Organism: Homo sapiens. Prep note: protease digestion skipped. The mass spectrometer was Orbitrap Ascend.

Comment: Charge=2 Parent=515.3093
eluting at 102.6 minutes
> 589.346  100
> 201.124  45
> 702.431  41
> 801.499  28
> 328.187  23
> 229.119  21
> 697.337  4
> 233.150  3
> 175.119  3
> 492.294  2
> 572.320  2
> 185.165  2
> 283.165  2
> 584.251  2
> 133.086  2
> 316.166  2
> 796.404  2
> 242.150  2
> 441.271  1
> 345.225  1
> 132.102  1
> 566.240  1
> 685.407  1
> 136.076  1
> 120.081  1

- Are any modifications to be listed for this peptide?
  The answer is no.

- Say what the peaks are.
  [(175.12, "y1+"), (345.23, "y3+"), (492.29, "y4+"), (589.35, "y5+"), (702.43, "y6+"), (801.50, "y7+"), (229.12, "b2+"), (328.19, "b3+"), (441.27, "b4+"), (572.32, "y5-NH3+"), (685.41, "y6-NH3+"), (201.12, "a2+"), (316.17, "int(PFA)"), (120.08, "imm. F")]

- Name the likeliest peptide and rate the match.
  DLVIPFAVR
Assignment confidence: secure

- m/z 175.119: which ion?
  m/z: 175.119 | Ion: y1+ | Description: the last residue (R), charge 1+